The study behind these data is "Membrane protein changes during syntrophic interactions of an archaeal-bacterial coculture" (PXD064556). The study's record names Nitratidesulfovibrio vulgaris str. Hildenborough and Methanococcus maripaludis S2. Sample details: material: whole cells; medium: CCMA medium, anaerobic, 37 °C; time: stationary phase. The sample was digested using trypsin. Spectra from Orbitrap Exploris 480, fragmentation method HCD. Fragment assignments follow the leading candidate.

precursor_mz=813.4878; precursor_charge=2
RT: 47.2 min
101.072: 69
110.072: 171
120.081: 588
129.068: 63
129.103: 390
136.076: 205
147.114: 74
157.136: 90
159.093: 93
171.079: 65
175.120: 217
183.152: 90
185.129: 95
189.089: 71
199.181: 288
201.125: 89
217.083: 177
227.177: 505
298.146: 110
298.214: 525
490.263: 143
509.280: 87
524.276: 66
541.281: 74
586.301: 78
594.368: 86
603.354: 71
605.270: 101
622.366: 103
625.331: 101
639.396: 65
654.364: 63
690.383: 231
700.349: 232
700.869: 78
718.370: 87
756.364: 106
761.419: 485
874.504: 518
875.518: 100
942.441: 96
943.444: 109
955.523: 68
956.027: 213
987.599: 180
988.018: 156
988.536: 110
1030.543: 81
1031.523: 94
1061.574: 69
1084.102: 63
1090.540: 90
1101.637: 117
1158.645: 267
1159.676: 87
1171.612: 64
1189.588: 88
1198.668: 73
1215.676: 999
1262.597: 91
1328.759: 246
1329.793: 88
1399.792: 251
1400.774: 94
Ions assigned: 175.120 -> y1 +R; 490.263 -> y4 +SID; 603.354 -> y5 +L; 690.383 -> y6 +S; 761.419 -> y7 +A; 874.504 -> y8 +L; 987.599 -> y9 +L; 1101.637 -> y10 +N; 1158.645 -> y11 +G; 1215.676 -> y12 +G; 1328.759 -> y13 +L; 1399.792 -> y14 +A; 227.177 -> b2 +LL; 298.214 -> b3 +A; 622.366 -> b7-NH3; 199.181 -> a2; 157.136 -> LA-CO internal; 185.129 -> LA internal; 201.125 -> SL internal
Peptide call: LLALGGNLLASLSIDR - 99%
Chemical formula: C72H128N20O22
Precursor error: +6.0 ppm
Bonds covered: 12 of 15
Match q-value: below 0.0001
Source protein: Type I secretion outer membrane protein, TolC family (DVU_1013, Q72DB6)
Position in protein: 428-443
Species: Nitratidesulfovibrio vulgaris
Precursor neutral mass: 1624.961 Da